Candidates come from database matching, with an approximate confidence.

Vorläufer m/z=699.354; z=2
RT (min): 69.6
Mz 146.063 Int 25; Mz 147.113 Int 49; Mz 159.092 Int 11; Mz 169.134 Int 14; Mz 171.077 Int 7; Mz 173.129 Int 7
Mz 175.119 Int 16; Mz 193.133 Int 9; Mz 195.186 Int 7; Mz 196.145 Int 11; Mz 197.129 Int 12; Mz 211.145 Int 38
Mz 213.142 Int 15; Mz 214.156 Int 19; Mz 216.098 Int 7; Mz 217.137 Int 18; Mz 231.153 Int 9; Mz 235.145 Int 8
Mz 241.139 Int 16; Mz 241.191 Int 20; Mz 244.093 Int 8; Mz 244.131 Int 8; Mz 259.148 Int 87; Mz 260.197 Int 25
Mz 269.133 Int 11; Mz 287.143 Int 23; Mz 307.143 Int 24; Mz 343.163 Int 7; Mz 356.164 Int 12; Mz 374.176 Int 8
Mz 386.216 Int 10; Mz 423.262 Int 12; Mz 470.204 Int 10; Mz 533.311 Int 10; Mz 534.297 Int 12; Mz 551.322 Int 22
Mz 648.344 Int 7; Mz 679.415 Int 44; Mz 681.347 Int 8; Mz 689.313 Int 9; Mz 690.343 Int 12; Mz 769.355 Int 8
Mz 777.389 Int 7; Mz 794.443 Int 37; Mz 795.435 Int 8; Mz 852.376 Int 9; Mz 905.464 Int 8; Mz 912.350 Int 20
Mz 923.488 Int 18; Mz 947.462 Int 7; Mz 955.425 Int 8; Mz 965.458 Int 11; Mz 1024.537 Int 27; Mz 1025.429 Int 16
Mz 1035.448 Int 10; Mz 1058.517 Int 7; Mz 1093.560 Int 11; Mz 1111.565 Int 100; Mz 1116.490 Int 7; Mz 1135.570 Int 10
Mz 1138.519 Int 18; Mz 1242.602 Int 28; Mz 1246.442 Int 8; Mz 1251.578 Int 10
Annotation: {"y1": 147.113, "y2": 260.197, "y3": 423.262, "y4": 551.322, "y5": 679.415, "y6": 794.443, "y7": 923.488, "y8": 1024.537, "y9": 1111.565, "y10": 1242.602, "b2": 287.143, "b3": 374.176, "b9": 1138.519, "y4-H2O": 533.311, "y4-NH3": 534.297, "y7-H2O": 905.464, "y9-H2O": 1093.560, "b2-H2O": 269.133, "b3-H2O": 356.164, "a2": 259.148, "parent-H2O^2": 690.343, "DK internal": 244.131}
Top hit: (ac)-IMSTEDKQYLK
Conf.: 85%
PTMs: acetylation on the N-terminus
Calculated monoisotopic mass: 1396.6908 Da
Explained intensity: 54%
Bond coverage: 10 of 10
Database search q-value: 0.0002
Precursor neutral mass: 1396.693 Da
Order not shown by the fragments: none

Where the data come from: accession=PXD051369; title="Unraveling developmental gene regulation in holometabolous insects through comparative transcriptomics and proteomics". Species sampled: Bombyx mori. Experimental condition: material: whole animal; time: pupa, day 3 post-pupation; stage: pupa. Digestion of the proteins employed trypsin. Instrument = Orbitrap Exploris 480; fragmentation = HCD.